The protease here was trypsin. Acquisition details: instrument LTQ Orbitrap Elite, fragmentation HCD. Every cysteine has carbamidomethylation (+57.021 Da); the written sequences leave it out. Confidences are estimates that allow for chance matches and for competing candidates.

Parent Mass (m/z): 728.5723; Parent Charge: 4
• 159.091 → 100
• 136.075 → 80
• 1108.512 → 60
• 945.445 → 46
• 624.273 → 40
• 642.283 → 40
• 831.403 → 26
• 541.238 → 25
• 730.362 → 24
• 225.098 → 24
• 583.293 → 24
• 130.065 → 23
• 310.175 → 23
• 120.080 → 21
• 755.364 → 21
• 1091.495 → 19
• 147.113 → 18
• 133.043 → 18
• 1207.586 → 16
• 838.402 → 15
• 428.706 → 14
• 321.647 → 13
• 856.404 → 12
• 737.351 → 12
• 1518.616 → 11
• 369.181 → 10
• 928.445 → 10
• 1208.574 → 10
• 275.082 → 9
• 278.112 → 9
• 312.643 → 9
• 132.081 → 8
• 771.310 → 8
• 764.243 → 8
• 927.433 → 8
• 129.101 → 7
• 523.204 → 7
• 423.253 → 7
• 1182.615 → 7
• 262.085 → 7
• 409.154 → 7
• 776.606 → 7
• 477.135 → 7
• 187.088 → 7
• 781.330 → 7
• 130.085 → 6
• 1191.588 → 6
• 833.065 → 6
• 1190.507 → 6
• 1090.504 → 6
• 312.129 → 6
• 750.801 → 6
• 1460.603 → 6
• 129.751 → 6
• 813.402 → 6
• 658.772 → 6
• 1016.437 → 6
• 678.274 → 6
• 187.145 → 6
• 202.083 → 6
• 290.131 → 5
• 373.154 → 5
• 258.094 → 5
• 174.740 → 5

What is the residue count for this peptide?
A total of 24 residues.

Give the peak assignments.
147.113 -> y1, 310.175 -> y2, 423.253 -> y3, 583.293 -> y4, 730.362 -> y5, 831.403 -> y6, 945.445 -> y7, 1108.512 -> y8, 1207.586 -> y9, 225.098 -> b2, 312.129 -> b3, 541.238 -> b5, 642.283 -> b6, 321.647 -> b6^2, 755.364 -> b7, 856.404 -> b8, 428.706 -> b8^2, 1016.437 -> b9, 1518.616 -> b14, 129.101 -> y1-H2O, 130.085 -> y1-NH3, 813.402 -> y6-H2O, 927.433 -> y7-H2O, 1090.504 -> y8-H2O, 1091.495 -> y8-NH3, 624.273 -> b6-H2O, 312.643 -> b6-H2O^2, 737.351 -> b7-H2O, 369.181 -> b7-H2O^2, 838.402 -> b8-H2O, 750.801 -> b14-H2O^2, 202.083 -> internal NS, 262.085 -> internal TC, 275.082 -> internal CN, 278.112 -> internal YN, 409.154 -> internal TFC, 477.135 -> internal CNSD, 120.080 -> imm. F, 133.043 -> imm. C(cam), 136.075 -> imm. Y, 159.091 -> imm. W

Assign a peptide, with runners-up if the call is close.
{"SHSTQTLTCNSDGEWVYNTFCIYK": 0.99}